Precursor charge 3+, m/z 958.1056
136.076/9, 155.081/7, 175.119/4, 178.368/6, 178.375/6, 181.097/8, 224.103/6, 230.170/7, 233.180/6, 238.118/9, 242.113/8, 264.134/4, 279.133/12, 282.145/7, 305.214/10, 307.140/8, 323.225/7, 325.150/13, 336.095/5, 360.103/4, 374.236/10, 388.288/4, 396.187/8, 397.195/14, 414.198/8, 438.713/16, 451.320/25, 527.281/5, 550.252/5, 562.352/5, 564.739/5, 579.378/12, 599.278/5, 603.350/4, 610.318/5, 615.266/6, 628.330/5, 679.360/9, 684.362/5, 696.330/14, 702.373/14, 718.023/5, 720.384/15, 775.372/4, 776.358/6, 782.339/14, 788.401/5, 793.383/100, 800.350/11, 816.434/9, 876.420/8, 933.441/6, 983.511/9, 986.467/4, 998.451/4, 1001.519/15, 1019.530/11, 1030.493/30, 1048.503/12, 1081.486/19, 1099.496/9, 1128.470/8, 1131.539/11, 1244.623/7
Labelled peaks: [(136.076, "immonium Y"), (155.081, "int. PG"), (175.119, "y1"), (224.103, "int. PGS-H2O"), (242.113, "int. PGS"), (264.134, "int. PPS-H2O"), (282.145, "int. PPS"), (305.214, "whole tag"), (336.095, "int. PGT(+79.97)"), (397.195, "y7 2+"), (414.198, "int. PGSTA"), (438.713, "y8-H3PO4 2+"), (527.281, "int. PGSTAI"), (564.739, "y10 2+"), (599.278, "y5"), (615.266, "y11 2+"), (696.330, "y6"), (720.384, "b5-H3PO4"), (775.372, "y7-H2O"), (776.358, "y7-NH3"), (793.383, "y7"), (800.350, "b5-H2O"), (876.420, "y8-H3PO4"), (933.441, "y9-H3PO4"), (998.451, "b7-H2O"), (1019.530, "b8-H3PO4"), (1030.493, "y10-H3PO4"), (1099.496, "b8-H2O"), (1128.470, "y10"), (1131.539, "y11-H3PO4"), (1244.623, "y12-H3PO4")]
First choice: (+304.21)-S(+79.97)GTSTPTTPGSTAITPGT(+79.97)PPSYSSR - low, 40%; (+304.21)-SGTST(+79.97)PTTPGSTAITPGT(+79.97)PPSYSSR - very low, 30%; (+304.21)-SGTS(+79.97)TPTTPGSTAITPGT(+79.97)PPSYSSR - very low, 15%; (+304.21)-SGT(+79.97)STPTTPGSTAITPGT(+79.97)PPSYSSR - very low, 5%
These differ only in where the modification sits.
Protein match: Microtubule-associated protein 2 (Map2, P20357) | Location: 1592-1616 | Measured neutral mass: 2871.295 Da

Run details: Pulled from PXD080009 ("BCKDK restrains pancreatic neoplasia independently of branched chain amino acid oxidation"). Biological source: Mus musculus. Sample details: material: pancreas tissue; extract: phosphopeptide enrichment (Fe-NTA). The digestion used trypsin. Which instrument and fragmentation? Orbitrap Fusion Lumos and HCD.